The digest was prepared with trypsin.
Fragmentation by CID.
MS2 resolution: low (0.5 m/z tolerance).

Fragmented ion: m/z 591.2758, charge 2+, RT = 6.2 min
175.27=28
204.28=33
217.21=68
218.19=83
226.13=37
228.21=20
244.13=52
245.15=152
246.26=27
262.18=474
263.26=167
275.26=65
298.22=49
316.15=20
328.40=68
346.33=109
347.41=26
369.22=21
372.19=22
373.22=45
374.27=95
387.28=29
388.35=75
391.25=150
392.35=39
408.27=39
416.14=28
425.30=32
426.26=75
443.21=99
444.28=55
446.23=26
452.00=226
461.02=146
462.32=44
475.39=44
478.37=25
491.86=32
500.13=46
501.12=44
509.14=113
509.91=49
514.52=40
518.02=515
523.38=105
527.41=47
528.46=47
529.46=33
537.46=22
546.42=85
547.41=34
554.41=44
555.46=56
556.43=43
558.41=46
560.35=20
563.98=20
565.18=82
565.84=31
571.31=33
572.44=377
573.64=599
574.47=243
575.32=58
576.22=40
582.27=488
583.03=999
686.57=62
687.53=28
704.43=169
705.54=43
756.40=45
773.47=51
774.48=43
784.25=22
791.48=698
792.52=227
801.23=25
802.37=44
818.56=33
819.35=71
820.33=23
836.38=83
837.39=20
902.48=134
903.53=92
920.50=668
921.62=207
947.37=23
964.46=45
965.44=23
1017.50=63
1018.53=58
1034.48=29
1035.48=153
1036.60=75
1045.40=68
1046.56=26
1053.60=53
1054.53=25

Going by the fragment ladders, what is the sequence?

The precursor has m/z 591.2758 and charge 2+, which gives a neutral mass of 1180.537 Da.

Reading the y ions from the C-terminus, with water plus a proton (19.018) as the start:
y2 218.19: +199.17 = tentatively A + K/Q, order unknown
y3 346.33: +128.14 = K/Q
y4 475.39: +129.06 = E
y6 704.43: +229.04 = tentatively D + N, or K/Q + T, order unknown
y7 791.48: +87.05 = S
y8 920.50: +129.02 = E
y9 1034.48: +113.98 = N
What is left from the last y ion to MH+: 147.06 = F

Take a proton (1.007) as the start and read the b series from the N-terminus:
b2 262.18: +261.17 = tentatively F + N, or M(+15.99) + N, order unknown
b3 391.25: +129.07 = E
b4 478.37: +87.12 = S
b(n) 836.38: +358.01 = residues left unassigned
b(n) 964.46: +128.08 = K/Q
b(n) 1035.48: +71.02 = A
Whole peptide (MH+, less water) minus the last b ion: 128.05 = K/Q

What the steps support is FNES[gap 229.04]E(K/Q)A(K/Q); they leave the rest open.

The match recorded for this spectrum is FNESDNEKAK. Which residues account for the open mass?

DN weighs 229.070, for the gap of 229.04.
Its calculated mass is 1180.536 Da, and the precursor gives 1180.537.

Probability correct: 0.99
Fragment ions:
y7 791.48
y8 920.50
y9^2+ 518.02
prec-H2O^2+ 582.27
b2 262.18
y7 iso1 792.52
y8-H2O^2+ 452.00
y8 iso1 921.62
y6 704.43
b9 1035.48
b2-NH3 245.15
b3 391.25
y8^2+ 461.02
y8-H2O 902.48
y3 346.33
b3-NH3 374.27
y8-H2O iso1 903.53
y2 218.19
b7 836.38
b9 iso1 1036.60
b7-NH3 819.35
b2-H2O 244.13
y7-H2O 773.47
b8 964.46
b3-H2O 373.22
y4 475.39
y6 iso1 705.54
b3 iso1 392.35
y9 1034.48
b4 478.37
b8 iso1 965.44
b7-NH3 iso1 820.33
b7 iso1 837.39